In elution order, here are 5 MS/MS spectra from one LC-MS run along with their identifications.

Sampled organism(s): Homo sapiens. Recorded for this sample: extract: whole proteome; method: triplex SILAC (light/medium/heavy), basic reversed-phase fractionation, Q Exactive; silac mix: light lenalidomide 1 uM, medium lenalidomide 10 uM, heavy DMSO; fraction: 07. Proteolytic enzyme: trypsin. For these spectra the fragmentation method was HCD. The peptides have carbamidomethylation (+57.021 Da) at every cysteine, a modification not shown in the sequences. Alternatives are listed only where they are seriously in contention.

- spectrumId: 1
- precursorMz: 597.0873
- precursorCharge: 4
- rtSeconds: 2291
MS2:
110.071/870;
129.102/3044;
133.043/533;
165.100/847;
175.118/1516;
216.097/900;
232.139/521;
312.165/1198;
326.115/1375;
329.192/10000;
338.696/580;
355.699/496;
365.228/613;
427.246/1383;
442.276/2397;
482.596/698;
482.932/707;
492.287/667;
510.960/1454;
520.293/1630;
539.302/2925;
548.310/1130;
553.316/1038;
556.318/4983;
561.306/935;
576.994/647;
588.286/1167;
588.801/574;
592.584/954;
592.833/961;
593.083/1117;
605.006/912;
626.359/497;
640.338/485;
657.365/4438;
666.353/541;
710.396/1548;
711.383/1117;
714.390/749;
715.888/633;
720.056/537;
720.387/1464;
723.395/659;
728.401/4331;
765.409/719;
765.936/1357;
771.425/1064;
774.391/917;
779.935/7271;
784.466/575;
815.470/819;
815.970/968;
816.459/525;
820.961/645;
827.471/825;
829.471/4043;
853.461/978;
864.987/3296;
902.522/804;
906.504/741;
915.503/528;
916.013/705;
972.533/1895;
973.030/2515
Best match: KVHTSKGDLPREPLVATNLPGR, 99%
Molecular formula: C104H177N33O31
Share of listed intensity explained: 68%
Bond coverage: 11 of 21
Source protein: Lamina-associated polypeptide 2, isoform alpha (TMPO, P42166)
Precursor neutral mass: 2384.320 Da
Stretches of unproven order: K1-V2, T4-P13
Explained peaks: 175.118 -> y1 +R | 232.139 -> y2 +G | 329.192 -> y3 +P | 165.100 -> y3++ | 442.276 -> y4 +L | 556.318 -> y5 +N | 657.365 -> y6 +T | 728.401 -> y7 +A | 827.471 -> y8 +V | 720.056 -> y20+++ | 365.228 -> b3 +KVH | 723.395 -> b13++ | 482.596 -> b13+++ | 779.935 -> b14++ +L | 520.293 -> b14+++ | 829.471 -> b15++ +V | 864.987 -> b16++ +A | 576.994 -> b16+++ | 915.503 -> b17++ +T | 972.533 -> b18++ +N | 312.165 -> y3-NH3 | 640.338 -> y6-NH3 | 355.699 -> y7-H2O++ | 666.353 -> b12-NH3++ | 714.390 -> b13-H2O++ | 771.425 -> b14-NH3++ | 820.961 -> b15-NH3++ | 906.504 -> b17-H2O++ | 592.584 -> precursor-H2O++++ | 592.833 -> precursor-NH3++++ | 216.097 -> int(TN) | 110.071 -> Imm-H | 482.932 -> b13+++ M+1 | 593.083 -> precursor-NH3++++ M+1 | 973.030 -> b18++ M+1

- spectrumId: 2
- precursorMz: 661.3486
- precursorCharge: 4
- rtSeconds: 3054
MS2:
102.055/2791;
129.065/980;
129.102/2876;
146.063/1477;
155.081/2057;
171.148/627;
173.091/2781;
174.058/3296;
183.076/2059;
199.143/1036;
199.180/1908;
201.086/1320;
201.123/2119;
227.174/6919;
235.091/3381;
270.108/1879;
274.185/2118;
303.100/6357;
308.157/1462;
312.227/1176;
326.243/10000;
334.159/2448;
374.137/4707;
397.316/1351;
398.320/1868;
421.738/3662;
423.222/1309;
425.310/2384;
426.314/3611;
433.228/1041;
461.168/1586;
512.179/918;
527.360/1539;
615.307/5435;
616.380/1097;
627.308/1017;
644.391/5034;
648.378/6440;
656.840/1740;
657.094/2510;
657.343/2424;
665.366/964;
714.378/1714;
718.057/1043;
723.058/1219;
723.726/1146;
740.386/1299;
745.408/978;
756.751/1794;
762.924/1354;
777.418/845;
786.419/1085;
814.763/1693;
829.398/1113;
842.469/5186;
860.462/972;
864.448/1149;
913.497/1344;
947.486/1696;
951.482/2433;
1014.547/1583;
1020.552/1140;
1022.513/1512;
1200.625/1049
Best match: EASSTQDTGKLPVKWTAPEALREK, 90%
Molecular formula: C115H188N32O39
Share of listed intensity explained: 28%
Bond coverage: 10 of 23
Source protein: Tyrosine-protein kinase CSK (CSK, P41240)
Precursor neutral mass: 2641.365 Da
Stretches of unproven order: E1-A2, Q6-L11, P12-K14, A20-K24
Explained peaks: 616.380 -> y5 | 745.408 -> y6 +E | 842.469 -> y7 +P | 421.738 -> y7++ | 913.497 -> y8 +A | 1014.547 -> y9 +T | 1200.625 -> y10 +W | 762.924 -> y13++ +PVK | 723.058 -> y19+++ | 756.751 -> y20+++ +T | 814.763 -> y22+++ +SS | 201.086 -> b2 +EA | 129.102 -> y1-H2O | 183.076 -> b2-H2O | 270.108 -> b3-H2O | 102.055 -> a1 | 173.091 -> a2 | 656.840 -> precursor-H2O++++ | 657.094 -> precursor-NH3++++ | 657.343 -> precursor-NH3++++ M+1

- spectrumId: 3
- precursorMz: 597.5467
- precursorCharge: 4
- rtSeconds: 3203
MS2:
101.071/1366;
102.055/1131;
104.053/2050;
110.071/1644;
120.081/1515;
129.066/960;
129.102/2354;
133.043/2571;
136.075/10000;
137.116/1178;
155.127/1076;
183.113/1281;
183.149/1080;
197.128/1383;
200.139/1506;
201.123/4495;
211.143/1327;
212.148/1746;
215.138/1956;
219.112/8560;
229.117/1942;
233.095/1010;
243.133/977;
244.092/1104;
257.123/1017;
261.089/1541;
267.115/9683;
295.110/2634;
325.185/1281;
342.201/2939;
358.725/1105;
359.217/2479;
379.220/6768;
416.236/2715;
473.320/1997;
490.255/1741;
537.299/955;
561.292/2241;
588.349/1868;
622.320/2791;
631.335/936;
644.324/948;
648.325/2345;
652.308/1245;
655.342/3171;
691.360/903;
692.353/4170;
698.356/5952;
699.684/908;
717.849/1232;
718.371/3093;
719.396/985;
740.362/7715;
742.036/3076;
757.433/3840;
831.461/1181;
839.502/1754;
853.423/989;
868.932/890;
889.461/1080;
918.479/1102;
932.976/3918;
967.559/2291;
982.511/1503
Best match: YMEVSGNLRDLYDDKDGLRK, 90%
Molecular formula: C102H163N29O35S
Share of listed intensity explained: 39%
Bond coverage: 9 of 19
Source protein: Splicing factor 3A subunit 3 (SF3A3, Q12874)
Precursor neutral mass: 2386.158 Da
Stretches of unproven order: G6-D13, G17-K20
Explained peaks: 473.320 -> y4 | 588.349 -> y5 +D | 358.725 -> y6++ +K | 831.461 -> y7 +D | 416.236 -> y7++ | 889.461 -> y15++ | 932.976 -> y16++ +S | 622.320 -> y16+++ | 982.511 -> y17++ +V | 655.342 -> y17+++ | 698.356 -> y18+++ +E | 742.036 -> y19+++ +M | 295.110 -> b2 +YM | 129.102 -> y1-H2O | 200.139 -> y3-NH3++ | 267.115 -> a2 | 102.055 -> Imm-E | 104.053 -> Imm-M | 136.075 -> Imm-Y

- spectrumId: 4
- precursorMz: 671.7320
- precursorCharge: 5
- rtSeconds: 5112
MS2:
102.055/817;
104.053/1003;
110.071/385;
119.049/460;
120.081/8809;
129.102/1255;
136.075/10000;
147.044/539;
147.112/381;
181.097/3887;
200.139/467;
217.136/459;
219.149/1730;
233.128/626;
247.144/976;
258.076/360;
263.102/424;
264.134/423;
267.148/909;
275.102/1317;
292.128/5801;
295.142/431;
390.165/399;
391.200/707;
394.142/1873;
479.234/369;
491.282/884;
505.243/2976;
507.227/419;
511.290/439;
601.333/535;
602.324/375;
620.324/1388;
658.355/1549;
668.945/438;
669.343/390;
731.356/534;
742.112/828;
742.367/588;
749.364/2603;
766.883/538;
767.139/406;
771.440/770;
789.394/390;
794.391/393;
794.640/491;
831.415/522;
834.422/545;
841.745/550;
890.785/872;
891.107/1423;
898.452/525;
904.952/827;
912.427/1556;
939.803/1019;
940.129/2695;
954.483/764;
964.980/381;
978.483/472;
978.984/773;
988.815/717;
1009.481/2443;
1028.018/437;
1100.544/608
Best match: YQVFFFGTHETAFLGPKDLFPYEESKEK, 90%
Molecular formula: C161H224N34O45
Share of listed intensity explained: 63%
Bond coverage: 10 of 27
Source protein: Hepatoma-derived growth factor (HDGF, P51858)
Precursor neutral mass: 3353.624 Da
Stretches of unproven order: Y1-Q2, G7-F20, S25-E27
Explained peaks: 147.112 -> y1 +K | 491.282 -> y4 +SKE | 620.324 -> y5 +E | 749.364 -> y6 +E | 912.427 -> y7 +Y | 1009.481 -> y8 +P | 505.243 -> y8++ | 841.745 -> y22+++ | 939.803 -> y24+++ +FF | 988.815 -> y25+++ +F | 292.128 -> b2 +YQ | 391.200 -> b3 +V | 129.102 -> y1-H2O | 731.356 -> y6-H2O | 275.102 -> b2-NH3 | 264.134 -> a2 | 219.149 -> int(VF-CO) | 247.144 -> int(VF) | 267.148 -> int(FF-CO) | 295.142 -> int(FF) | 390.165 -> int(PYE) | 601.333 -> int(PKDLF) | 102.055 -> Imm-E | 110.071 -> Imm-H | 120.081 -> Imm-F | 136.075 -> Imm-Y

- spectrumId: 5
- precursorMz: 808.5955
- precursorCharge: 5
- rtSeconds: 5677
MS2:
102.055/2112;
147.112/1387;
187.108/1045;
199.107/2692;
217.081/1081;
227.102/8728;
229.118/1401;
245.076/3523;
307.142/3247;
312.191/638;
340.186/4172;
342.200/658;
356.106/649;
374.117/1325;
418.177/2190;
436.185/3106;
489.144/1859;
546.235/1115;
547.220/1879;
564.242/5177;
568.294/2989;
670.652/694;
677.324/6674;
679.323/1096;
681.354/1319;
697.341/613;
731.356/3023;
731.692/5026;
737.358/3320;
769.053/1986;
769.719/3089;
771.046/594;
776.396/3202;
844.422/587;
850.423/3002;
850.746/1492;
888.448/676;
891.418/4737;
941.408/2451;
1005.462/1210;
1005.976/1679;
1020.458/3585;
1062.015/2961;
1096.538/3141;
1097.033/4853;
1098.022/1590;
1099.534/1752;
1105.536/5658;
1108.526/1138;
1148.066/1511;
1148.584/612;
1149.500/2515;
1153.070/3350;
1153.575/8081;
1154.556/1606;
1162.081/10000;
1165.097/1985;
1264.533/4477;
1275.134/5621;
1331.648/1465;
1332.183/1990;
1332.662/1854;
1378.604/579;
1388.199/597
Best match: FDLHTSSHLDTLLEREDLSLPELLDEEDVLQECK, 90%
Molecular formula: C174H276N44O64S
Share of listed intensity explained: 77%
Bond coverage: 16 of 33
Source protein: Serine/threonine-protein phosphatase 6 regulatory subunit 1 (PPP6R1, Q9UPN7)
Precursor neutral mass: 4037.941 Da
Stretches of unproven order: F1-D17, P21-E22
Explained peaks: 147.112 -> y1 +K | 307.142 -> y2 +C | 436.185 -> y3 +E | 564.242 -> y4 +Q | 677.324 -> y5 +L | 776.396 -> y6 +V | 891.418 -> y7 +D | 1020.458 -> y8 +E | 1149.500 -> y9 +E | 1264.533 -> y10 +D | 1005.462 -> b17++ | 670.652 -> b17+++ | 1062.015 -> b18++ +L | 1105.536 -> b19++ +S | 737.358 -> b19+++ | 1162.081 -> b20++ +L | 1275.134 -> b22++ +PE | 850.423 -> b22+++ | 1331.648 -> b23++ +L | 1388.199 -> b24++ +L | 418.177 -> y3-H2O | 546.235 -> y4-H2O | 547.220 -> y4-NH3 | 1096.538 -> b19-H2O++ | 1097.033 -> b19-NH3++ | 1153.070 -> b20-H2O++ | 1153.575 -> b20-NH3++ | 199.107 -> int(PE-CO) | 217.081 -> int(DT) | 227.102 -> int(PE) | 229.118 -> int(DL) | 245.076 -> int(ED) | 340.186 -> int(LPE) | 342.200 -> int(LLD) | 356.106 -> int(DEE-H2O) | 374.117 -> int(DEE) | 489.144 -> int(DEED) | 568.294 -> int(PELLD) | 697.341 -> int(PELLDE) | 102.055 -> Imm-E